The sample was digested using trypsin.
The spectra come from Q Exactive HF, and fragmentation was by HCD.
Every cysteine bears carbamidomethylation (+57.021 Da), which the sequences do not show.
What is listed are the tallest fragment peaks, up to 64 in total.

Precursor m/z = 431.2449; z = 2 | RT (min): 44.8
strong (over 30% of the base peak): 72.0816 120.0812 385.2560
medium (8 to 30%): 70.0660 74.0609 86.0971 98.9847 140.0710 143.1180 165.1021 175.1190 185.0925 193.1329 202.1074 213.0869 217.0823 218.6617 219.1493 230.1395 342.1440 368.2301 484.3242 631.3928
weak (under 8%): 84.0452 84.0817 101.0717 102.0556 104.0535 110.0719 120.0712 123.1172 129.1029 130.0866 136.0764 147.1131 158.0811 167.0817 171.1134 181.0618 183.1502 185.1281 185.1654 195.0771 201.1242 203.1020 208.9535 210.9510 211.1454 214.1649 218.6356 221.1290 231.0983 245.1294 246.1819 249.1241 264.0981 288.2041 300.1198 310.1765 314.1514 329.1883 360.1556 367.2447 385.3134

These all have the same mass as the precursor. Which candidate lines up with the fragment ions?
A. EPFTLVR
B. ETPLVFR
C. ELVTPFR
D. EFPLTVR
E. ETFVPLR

Option: E; peptide: ETFVPLR. Matched b and y ion counts: 1 for A, 3 for B, 2 for C, 1 for D and 6 for E.

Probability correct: 0.99
Peak annotations:
ion	m/z
imm. P	70.0660
imm. V	72.0816
imm. T	74.0609
imm. E-18	84.0452
imm. L/I	86.0971
a_1	102.0556
imm. F	120.0812
y_1	175.1190
internal-PL-28	183.1502
a_2	203.1020
internal-PL	211.1454
b_2-18	213.0869
internal-TF-28	221.1290
b_2	231.0983
internal-TF	249.1241
y_2	288.2041
b_3-18	360.1556
y_3-18	367.2447
y_3-17	368.2301
y_3	385.2560
y_4	484.3242
y_5	631.3928